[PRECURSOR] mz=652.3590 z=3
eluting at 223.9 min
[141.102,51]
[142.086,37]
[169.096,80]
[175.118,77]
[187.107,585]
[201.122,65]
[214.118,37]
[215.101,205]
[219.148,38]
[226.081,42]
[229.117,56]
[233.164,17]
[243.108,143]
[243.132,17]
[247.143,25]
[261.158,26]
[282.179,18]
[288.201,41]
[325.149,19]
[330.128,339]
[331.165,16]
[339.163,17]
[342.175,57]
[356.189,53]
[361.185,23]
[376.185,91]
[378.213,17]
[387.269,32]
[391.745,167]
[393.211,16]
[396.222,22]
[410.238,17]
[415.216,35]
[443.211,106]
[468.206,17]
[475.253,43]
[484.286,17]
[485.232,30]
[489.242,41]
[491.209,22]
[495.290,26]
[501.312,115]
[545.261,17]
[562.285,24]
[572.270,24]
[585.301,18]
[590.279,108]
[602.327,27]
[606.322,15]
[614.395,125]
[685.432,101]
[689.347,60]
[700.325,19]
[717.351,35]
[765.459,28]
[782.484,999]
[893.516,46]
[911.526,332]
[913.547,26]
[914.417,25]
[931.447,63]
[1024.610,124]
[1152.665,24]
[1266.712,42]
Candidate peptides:
#1 DVDLFVNQIEPALNVIR [0.99]
Mods: none | Calculated monoisotopic mass: 1954.0524 Da | Share of listed intensity explained: 93% | Bonds covered: 15 of 16 | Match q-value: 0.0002 | Observed mass: 1954.055 Da
Fragment assignments: y1 = 175.118; y2 = 288.201; y3 = 387.269; y4 = 501.312; y5 = 614.395; y6 = 685.432; y7 = 782.484; y7²⁺ = 391.745; y8 = 911.526; y9 = 1024.610; y10 = 1152.665; y11 = 1266.712; b2 = 215.101; b3 = 330.128; b4 = 443.211; b5 = 590.279; b6 = 689.347; b8 = 931.447; y4-NH3 = 484.286; y7-NH3 = 765.459; y8-H2O = 893.516; b5-H2O = 572.270; b8-NH3 = 914.417; a2 = 187.107; a4 = 415.216; a5 = 562.285; internal-PA-CO = 141.102; internal-PA = 169.096; internal-DL-CO = 201.122; internal-VN = 214.118; internal-FV-CO = 219.148; internal-DL = 229.117; internal-LF-CO = 233.164; internal-NQ = 243.108; internal-IE = 243.132; internal-FV = 247.143; internal-LF = 261.158; internal-PAL = 282.179; internal-VNQ = 342.175; internal-NQI = 356.189; internal-FVN = 361.185; internal-DLF = 376.185; internal-PALN = 396.222; internal-VDLF = 475.253; internal-NQIE = 485.232; internal-FVNQ = 489.242; internal-PALNV = 495.290

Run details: In terms of species, the sample is from Phormidium sp. OSCR. Protein digestion was performed with trypsin. Acquired on Q Exactive with HCD.